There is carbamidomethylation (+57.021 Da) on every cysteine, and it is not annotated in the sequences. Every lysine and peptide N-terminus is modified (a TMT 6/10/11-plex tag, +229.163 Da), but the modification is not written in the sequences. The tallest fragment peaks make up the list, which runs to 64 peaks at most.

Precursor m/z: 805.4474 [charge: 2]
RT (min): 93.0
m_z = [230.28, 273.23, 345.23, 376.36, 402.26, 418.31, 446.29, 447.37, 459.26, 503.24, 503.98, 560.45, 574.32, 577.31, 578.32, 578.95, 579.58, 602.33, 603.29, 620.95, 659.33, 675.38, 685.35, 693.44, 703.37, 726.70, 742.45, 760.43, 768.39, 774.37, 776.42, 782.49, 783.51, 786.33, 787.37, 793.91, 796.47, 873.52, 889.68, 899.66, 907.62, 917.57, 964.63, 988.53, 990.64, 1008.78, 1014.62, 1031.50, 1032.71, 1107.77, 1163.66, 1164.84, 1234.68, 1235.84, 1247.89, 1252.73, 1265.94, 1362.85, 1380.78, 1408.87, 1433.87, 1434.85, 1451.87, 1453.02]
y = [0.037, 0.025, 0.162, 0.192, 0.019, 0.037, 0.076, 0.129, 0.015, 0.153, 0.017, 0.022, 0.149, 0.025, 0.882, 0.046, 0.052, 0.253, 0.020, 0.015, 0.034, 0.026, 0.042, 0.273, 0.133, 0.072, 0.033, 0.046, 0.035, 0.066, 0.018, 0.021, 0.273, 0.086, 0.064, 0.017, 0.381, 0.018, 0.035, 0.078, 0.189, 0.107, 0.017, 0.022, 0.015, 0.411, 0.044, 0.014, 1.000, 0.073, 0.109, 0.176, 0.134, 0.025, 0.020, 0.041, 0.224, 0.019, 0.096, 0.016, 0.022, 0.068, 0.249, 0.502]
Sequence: DTGVTTLDMAK, high, 99%
Calculated mass: 1608.8799 Da | Mass error: +0.2 ppm | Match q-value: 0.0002 | Precursor neutral mass: 1608.880 Da | Residues whose order the peaks leave open: T6-L7
Labelled peaks: b8 (1032.71); y3 (578.32); y7 (1008.78); parent-H2O^2+ (796.47); y4 (693.44); b4 (602.33); y10 (1265.94); y1 (376.36); y6 (907.62); y9 (1164.84); b1 (345.23); b3 (503.24); a4 (574.32); b10 (1234.68); b5 (703.37); y2 (447.37); b9 (1163.66); b7 (917.57); b6-H2O (786.33); b7-H2O (899.66); b2 (446.29); y8 (1107.77); b8-H2O (1014.62); b5-H2O (685.35); a2 (418.31); b10 isotope (1235.84); y3-H2O (560.45); b4 isotope (603.29); y10-H2O (1247.89); y7-H2O (990.64)

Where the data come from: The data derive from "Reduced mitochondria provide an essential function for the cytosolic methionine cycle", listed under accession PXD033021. Species of origin: Paratrimastix pyriformis. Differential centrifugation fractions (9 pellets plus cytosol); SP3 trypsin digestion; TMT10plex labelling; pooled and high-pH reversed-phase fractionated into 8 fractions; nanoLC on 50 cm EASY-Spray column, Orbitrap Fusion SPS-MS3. Conditions of this sample: material: cells; tmt channels: differential centrifugation subcellular fractions (LOPIT). Enzymatic digestion was performed using trypsin. For these measurements the instrument was Orbitrap Fusion and fragmentation was done by CID. Fragments were measured at unit resolution, so match them within 0.5 m/z.